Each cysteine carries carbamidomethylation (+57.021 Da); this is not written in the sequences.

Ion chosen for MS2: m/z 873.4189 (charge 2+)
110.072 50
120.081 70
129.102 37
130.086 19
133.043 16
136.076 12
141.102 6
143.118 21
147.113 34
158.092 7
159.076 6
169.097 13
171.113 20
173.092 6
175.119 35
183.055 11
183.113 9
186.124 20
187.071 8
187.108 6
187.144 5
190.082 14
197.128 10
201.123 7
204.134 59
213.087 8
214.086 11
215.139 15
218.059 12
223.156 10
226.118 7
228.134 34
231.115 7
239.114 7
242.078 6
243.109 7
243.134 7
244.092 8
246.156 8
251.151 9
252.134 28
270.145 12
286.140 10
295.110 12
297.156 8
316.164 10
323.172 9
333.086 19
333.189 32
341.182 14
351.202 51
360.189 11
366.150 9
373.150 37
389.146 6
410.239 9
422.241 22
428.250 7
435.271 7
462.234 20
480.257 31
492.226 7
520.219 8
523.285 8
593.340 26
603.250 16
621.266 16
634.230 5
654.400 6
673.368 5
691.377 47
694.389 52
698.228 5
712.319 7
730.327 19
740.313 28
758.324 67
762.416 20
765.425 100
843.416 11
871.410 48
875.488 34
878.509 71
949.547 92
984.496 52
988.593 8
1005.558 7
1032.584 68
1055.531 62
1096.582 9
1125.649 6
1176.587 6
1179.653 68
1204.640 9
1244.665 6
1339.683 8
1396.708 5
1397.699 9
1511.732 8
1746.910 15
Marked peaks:
mz,ion
120.081,imm(F)
133.043,imm(C(cam))
143.118,a2
158.092,y1-NH3
171.113,b2
175.119,y1
244.092,internal ADG
246.156,y2
286.140,b3
316.164,y3-NH3
333.086,internal DGC
333.189,y3
366.150,internal FM[Oxidation]A
480.257,y4
593.340,y5
694.389,y6
765.425,y7
878.509,y8
949.547,y9
1032.584,y10-CH4SO
1096.582,y10
1179.653,y11-CH4SO
1339.683,y12-CH4SO
1396.708,y13-CH4SO
1511.732,y14-CH4SO
Proposed peptide: VADGCFM[Oxidation]ALATLFSAR (0.55); else VADGCFM[Oxidation]ALATIFSAR (0.45)
I/L variants: identical fragment masses.
Observed mass: 1744.823 Da

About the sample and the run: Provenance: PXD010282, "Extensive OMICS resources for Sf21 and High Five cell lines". Species listed for the study: Spodoptera frugiperda and Trichoplusia ni. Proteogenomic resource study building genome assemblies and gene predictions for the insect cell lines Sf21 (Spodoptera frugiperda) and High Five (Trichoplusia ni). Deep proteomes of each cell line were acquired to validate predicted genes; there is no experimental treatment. Sample conditions: strain: Sf21; material: cells; extract: tryptic peptides, high pH reversed-phase prefractionated; method: MaxQuant Andromeda peak list, HCD FTMS. Peptides were generated by digestion with trypsin. These are deconvoluted peaks, so an ion of higher charge, the precursor included, can appear at its 1+ m/z.